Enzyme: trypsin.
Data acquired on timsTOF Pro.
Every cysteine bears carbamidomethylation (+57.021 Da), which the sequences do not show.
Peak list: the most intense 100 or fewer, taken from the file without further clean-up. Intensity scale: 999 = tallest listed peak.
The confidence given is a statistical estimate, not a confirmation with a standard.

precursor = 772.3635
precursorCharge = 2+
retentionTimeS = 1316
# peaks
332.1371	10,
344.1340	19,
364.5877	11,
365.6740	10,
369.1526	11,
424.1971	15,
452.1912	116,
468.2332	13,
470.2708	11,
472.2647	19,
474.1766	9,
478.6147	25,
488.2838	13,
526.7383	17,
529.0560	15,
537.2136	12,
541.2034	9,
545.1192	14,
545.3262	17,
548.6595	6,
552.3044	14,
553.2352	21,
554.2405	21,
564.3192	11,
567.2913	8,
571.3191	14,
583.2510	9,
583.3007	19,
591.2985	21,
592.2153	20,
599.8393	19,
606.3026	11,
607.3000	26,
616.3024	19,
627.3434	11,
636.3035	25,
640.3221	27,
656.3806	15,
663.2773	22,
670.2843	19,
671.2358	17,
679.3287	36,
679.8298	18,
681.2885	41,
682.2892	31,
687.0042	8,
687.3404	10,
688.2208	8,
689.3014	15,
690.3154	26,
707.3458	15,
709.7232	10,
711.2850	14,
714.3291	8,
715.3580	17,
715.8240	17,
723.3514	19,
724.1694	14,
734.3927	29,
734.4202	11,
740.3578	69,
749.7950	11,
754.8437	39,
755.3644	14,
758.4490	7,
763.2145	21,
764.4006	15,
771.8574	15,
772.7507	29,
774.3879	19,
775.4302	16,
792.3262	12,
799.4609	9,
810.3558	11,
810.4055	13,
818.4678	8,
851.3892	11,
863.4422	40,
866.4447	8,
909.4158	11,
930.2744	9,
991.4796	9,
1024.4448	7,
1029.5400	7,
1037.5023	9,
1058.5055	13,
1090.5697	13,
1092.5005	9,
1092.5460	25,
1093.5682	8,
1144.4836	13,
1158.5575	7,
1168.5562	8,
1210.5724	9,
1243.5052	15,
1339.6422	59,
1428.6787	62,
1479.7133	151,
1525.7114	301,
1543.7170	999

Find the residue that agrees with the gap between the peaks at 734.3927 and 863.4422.
The spacing of 129.0495 matches glutamate (E), whose residue mass is 129.0426.

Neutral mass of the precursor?
1542.712 Da [(m/z − 1.00728) × 2].

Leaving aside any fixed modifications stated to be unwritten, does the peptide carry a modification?
Yes. To be listed: oxidation on M9.

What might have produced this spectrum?
DAQHTQEVM(ox)EALR
Assignment confidence: 99%

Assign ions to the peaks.
prec 1543.7170 | b4 452.1912 | y12 1428.6787 | y11-H2O 1339.6422 | b6 681.2885 | y7 863.4422 | y11++ 679.3287 | b6 isotope 682.2892 | y6 734.3927 | y9 1092.5460 | b6-H2O 663.2773 | b5 553.2352 | y11++ isotope 679.8298 | a4 424.1971 | y5-CH4SO 571.3191 | y4 488.2838 | b7-H2O 792.3262 | y4-H2O 470.2708 | b8 909.4158 | y10-H2O++ 606.3026 | b7 810.3558 | y8 991.4796